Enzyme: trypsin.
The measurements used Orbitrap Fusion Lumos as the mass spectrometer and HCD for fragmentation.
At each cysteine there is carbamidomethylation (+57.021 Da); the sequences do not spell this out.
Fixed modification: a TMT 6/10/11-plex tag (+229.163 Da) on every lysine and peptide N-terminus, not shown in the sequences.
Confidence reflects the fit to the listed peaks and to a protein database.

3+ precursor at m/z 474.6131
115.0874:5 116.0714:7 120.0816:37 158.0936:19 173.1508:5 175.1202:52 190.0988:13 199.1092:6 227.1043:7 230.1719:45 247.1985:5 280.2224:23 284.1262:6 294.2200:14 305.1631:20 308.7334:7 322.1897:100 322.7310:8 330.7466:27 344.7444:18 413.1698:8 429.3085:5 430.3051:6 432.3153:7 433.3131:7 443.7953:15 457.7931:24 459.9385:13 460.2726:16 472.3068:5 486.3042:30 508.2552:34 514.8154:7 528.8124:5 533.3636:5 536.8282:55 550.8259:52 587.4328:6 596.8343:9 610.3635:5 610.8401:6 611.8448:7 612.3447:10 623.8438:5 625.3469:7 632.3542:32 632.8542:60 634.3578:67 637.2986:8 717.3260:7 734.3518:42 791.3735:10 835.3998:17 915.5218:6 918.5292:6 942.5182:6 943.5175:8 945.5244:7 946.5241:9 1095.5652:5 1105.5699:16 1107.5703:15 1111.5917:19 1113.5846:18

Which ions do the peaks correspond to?
175.1202 y1 +R | 322.1897 y2 +F | 508.2552 y4 +GE | 637.2986 y5 +E | 734.3518 y6 +P | 835.3998 y7 +T | 587.4328 b1 +K | 294.2200 b1(2+) | 344.7444 b2(2+) +T | 457.7931 b4(2+) +PE | 486.3042 b5(2+) +G | 550.8259 b6(2+) +E | 158.0936 y1-NH3 | 305.1631 y2-NH3 | 717.3260 y6-NH3 | 199.1092 int TP | 227.1043 int PE | 284.1262 int PEG | 413.1698 int PEGE | 120.0816 immonium F | 230.1719 cleaved tag

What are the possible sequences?
KTPEGEFR
Chance of being right: 0.99
Competing matches: none

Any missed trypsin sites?
No cut occurred after K1, so the count is 1.

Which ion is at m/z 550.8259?
Ion b6(2+) is the peak at m/z 550.8259: the first 6 residues (KTPEGE), charge 2+.

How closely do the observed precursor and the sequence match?
The calculated value is m/z 474.6099, and the resulting error is +6.6 ppm.